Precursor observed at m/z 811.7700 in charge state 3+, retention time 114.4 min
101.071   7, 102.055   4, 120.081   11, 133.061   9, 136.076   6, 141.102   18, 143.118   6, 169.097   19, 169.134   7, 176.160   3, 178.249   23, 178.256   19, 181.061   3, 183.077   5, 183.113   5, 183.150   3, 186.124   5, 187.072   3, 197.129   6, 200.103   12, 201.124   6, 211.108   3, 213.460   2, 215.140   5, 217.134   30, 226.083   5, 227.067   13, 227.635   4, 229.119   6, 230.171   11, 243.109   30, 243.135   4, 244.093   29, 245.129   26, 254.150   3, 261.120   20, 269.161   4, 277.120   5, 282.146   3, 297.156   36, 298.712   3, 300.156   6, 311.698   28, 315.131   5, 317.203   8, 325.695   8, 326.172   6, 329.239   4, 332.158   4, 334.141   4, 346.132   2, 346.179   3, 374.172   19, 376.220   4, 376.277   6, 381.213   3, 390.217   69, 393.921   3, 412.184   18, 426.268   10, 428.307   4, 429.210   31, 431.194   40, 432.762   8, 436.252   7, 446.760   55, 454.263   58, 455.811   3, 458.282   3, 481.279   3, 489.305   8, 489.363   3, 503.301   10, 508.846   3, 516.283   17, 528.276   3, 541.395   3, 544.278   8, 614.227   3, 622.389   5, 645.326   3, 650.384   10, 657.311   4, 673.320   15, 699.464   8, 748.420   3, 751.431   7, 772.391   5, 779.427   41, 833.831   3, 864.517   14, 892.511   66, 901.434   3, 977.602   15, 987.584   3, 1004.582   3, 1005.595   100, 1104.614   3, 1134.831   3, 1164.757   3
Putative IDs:
* [TMT6plex]-SHPVELIPFEGIEVEVPAQN - near certain
Modified residues: a TMT 6/10/11-plex tag on the N-terminus | Elemental formula: C108[13C]4H174N25[15N]O34 | Mass error: +3.8 ppm | Intensity explained: 79% | Bond coverage: 11 of 19 | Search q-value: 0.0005 | Source protein: Large ribosomal subunit protein uL6 (rplF, B8G1Y1) | Position in protein: 110-129 | Protein's organism: Desulfitobacterium hafniense | Neutral mass: 2432.288 Da
Ions assigned:
mz,ion
101.071,immonium Q
102.055,immonium E
120.081,immonium F
133.061,y1
141.102,int. PA-28
169.097,int. PA
169.134,int. PV-28
187.072,int. EG
197.129,int. PV
200.103,int. AQ
201.124,int. VE-28
211.108,int. VE-18
215.140,int. EL-28
217.134,int. PF-28
227.635,b2^2
229.119,int. VE
230.171,whole tag
243.109,y2-18
243.135,int. EL
244.093,y2-17
245.129,int. PF
261.120,y2
277.120,int. FE
282.146,int. EGI-18
297.156,int. PAQ
300.156,int. EGI
315.131,y3-17
317.203,b1
325.695,b4^2
326.172,int. PVE
332.158,y3
334.141,int. FEG
374.172,int. PFE
381.213,b5-18^2
390.217,b5^2
412.184,y4-17
426.268,a2
429.210,y4
431.194,int. PFEG
436.252,b2-18
446.760,b6^2
454.263,b2
503.301,b7^2
528.276,y5
544.278,int. PFEGI
622.389,a4
650.384,b4
673.320,int. PFEGIE
751.431,a5
779.427,b5
864.517,a6
892.511,b6
977.602,a7
987.584,b7-18
1005.595,b7

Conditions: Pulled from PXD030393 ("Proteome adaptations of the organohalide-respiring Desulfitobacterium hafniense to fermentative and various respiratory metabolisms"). The biological material was derived from Desulfitobacterium hafniense DCB-2. Sample details: strain: DCB-2; material: cells; extract: OFF-Gel peptide fraction; fraction: 01. The proteins had been digested by trypsin. Data were collected with HCD fragmentation on Orbitrap Fusion Lumos.